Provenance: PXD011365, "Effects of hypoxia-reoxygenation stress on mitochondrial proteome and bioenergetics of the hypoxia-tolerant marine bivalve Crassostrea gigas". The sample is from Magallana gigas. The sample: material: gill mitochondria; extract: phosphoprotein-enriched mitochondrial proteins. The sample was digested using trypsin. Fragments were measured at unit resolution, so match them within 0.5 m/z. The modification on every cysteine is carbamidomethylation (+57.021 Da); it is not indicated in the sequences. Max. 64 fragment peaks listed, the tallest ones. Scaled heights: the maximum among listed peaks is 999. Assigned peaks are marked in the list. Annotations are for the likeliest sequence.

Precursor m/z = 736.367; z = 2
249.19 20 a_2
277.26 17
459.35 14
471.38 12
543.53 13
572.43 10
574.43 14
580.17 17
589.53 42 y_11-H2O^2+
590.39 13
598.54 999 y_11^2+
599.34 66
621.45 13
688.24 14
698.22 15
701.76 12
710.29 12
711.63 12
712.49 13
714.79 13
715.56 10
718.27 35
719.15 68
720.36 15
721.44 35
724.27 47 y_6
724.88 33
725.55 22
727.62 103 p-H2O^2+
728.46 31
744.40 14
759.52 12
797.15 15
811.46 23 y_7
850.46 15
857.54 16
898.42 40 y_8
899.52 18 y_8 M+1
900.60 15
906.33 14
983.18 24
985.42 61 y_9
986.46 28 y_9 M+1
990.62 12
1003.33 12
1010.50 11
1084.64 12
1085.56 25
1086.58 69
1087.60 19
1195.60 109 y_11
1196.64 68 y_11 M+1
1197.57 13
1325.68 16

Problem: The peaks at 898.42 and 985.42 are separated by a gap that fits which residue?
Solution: The interval measures 87.00 and matches serine (S), residue mass 87.03.

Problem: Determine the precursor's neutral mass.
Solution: Neutral mass: 1470.719 Da; formula: (m/z − 1.00728) × 2.

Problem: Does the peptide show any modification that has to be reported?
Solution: Nope.

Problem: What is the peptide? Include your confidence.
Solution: YLPLSSSGEDLYK
Conf.: high, 99%

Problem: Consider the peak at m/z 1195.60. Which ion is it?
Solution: The ion y_11 accounts for m/z 1195.60: the last 11 residues (PLSSSGEDLYK), charge 1+.

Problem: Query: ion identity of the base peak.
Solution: m/z 598.54 is y_11^2+: the last 11 residues (PLSSSGEDLYK), charge 2+.

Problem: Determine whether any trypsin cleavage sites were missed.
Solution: No site was missed.

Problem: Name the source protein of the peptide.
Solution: Plastin-3 (CGI_10020447, K1R2D6), residues 41 to 53 (other genes whose proteins hold it: 3).